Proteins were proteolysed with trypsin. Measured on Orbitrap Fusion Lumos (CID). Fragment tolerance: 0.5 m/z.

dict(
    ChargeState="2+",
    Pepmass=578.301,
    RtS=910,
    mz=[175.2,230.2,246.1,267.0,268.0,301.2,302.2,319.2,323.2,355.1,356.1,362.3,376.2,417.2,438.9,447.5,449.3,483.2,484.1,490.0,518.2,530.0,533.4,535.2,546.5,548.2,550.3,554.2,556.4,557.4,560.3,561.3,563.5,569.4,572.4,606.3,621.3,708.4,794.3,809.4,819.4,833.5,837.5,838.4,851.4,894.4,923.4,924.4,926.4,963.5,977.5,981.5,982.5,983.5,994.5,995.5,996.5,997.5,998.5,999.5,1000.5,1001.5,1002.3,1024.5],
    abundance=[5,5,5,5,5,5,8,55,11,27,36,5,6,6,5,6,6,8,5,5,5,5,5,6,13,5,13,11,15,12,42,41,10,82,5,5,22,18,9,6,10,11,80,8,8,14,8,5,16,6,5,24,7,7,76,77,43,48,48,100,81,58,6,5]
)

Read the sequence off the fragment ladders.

In neutral form, the 2+ precursor at m/z 578.301 has a mass of 1154.587 Da.

Take water plus a proton (19.018) as the start and read the y series from the C-terminus:
y1 175.2: +156.2 = R
y3 319.2: +144.0 = a gap consistent with G + S
y5 535.2: +216.0 = a gap consistent with D + T, or E + S
y6 606.3: +71.1 = A
y8 794.3: +188.0 = a gap consistent with G + M, or S + T
How far from the last y ion to MH+? 361.3 = G with the terminal +304.21

b ladder from the N-terminus, baseline proton = 1.007:
b1 362.3: +361.3 = G with the terminal +304.21
b2 449.3: +87.0 = S
b3 550.3: +101.0 = T
b4 621.3: +71.0 = A
b5 708.4: +87.1 = S
b6 837.5: +129.1 = E
b7 894.4: +56.9 = G
b8 981.5: +87.1 = S
End of the b ladder to MH+ - H2O: 156.1 = R

The match is the peptide [TMTpro]-GSTASEGSR. Its calculated mass is 1154.585 Da.

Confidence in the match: 0.99
Annotation:
175.2: y1
301.2: y3-H2O
302.2: y3-NH3
319.2: y3
362.3: b1
449.3: b2
518.2: y5-NH3
535.2: y5
550.3: b3
569.4: parent-H2O++
606.3: y6
621.3: b4
708.4: b5
794.3: y8
809.4: a6
819.4: b6-H2O
837.5: b6
838.4: b6 iso1
894.4: b7
963.5: b8-H2O
981.5: b8
982.5: b8 iso1